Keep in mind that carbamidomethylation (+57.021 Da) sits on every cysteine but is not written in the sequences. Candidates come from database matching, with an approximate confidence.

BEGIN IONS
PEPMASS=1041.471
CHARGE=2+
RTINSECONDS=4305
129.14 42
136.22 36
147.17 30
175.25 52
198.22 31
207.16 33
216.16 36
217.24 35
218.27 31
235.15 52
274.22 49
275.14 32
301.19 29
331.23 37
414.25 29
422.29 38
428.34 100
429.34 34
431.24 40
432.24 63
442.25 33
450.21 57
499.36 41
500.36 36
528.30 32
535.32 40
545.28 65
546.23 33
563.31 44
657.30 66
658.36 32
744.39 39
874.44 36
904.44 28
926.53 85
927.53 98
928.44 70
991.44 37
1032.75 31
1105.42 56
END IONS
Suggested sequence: SFNTLIDWNSCSPEQQR, near certain, 99%
Modified residues: only the fixed ones
Elemental formula: C88H132N26O31S
Theoretical neutral mass: 2080.9273 Da
Explained intensity: 45%
Bond coverage: 10 of 16
Annotated peaks: 175.25 y(1), 207.16 a(2), 235.15 b(2), 331.23 b(3)-H2O, 414.25 y(3)-NH3, 431.24 y(3), 432.24 b(4)-H2O, 450.21 b(4), 535.32 a(5), 545.28 b(5)-H2O, 563.31 b(5), 657.30 y(5), 658.36 y(5) isotope, 744.39 y(6), 904.44 y(7), 991.44 y(8), 1032.75 p-H2O++, 1105.42 y(9)

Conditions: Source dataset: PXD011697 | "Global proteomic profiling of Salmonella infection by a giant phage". Sample from Salmonella phage SPN3US. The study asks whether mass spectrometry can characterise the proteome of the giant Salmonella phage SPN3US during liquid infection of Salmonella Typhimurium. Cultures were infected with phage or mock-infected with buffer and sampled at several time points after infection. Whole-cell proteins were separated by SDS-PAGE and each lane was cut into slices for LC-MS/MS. The digest was prepared with trypsin. Spectra from Orbitrap Fusion Lumos. Fragment tolerance: 0.5 m/z.